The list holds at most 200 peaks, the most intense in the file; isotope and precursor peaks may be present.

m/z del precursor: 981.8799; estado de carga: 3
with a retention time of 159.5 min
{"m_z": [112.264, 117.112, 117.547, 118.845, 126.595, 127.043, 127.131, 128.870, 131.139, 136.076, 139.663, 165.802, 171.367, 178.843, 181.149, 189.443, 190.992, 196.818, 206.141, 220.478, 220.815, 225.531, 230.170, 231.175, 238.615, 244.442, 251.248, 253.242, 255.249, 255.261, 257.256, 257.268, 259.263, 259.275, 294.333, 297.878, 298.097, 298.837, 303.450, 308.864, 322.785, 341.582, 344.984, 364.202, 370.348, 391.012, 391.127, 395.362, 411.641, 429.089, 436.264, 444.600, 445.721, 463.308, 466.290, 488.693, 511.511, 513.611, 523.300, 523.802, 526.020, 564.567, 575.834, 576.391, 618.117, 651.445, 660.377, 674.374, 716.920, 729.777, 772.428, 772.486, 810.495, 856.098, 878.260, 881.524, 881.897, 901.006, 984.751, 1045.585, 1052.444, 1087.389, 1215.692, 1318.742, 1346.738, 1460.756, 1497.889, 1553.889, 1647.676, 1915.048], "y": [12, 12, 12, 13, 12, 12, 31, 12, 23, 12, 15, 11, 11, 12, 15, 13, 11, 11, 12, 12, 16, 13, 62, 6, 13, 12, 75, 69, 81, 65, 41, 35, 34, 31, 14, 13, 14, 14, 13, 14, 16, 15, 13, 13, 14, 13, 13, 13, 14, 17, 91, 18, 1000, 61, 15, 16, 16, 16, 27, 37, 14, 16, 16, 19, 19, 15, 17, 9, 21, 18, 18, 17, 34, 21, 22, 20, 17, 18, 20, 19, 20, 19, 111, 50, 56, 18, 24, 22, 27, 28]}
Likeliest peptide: (+229.16)-LDK(+229.16)DDLGMITSSQSLAYAISK(+229.16)
Match confidence: highly likely
Mods: a TMT 6/10/11-plex tag on the N-terminus, a TMT 6/10/11-plex tag on K3 and a TMT 6/10/11-plex tag on K21 | Elemental formula: C121[13C]12H222N27[15N]3O41S | Monoisotopic mass: 2942.6243 Da | Precursor mass error: -2.2 ppm | Cleavages seen: 7 of 20 | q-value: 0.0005 | Source protein: Solute carrier family 37 member 4a (A0A3Q2CRZ8) | Protein's organism: Cyprinodon variegatus | Measured neutral mass: 2942.618 Da | Order taken from the database: L1-D5, L6-G7, I9-L15, Y17-A18, S20-K21
Explained peaks: b7 1215.692; intact tag 230.170; y2 463.308; b8 1346.738; a8 1318.742; y5 810.495; reporter ion 127.131; b5^2 523.300; reporter ion 131.139; y6 881.524; b5 1045.585; y3 576.391; b10-NH3^2 772.428; imm Y 136.076; intact tag isotope 231.175

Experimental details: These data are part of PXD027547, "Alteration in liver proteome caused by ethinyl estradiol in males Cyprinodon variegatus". The biological material was derived from Cyprinodon variegatus. Sample details: run type: fraction series; material: liver; sex: male; TMT mix: 5 ethinyl estradiol 100 ng/L pools and 5 solvent control (DMSO) pools; time: 7 days exposure. Protease for the digest: trypsin. Acquisition was done on LTQ Orbitrap Elite.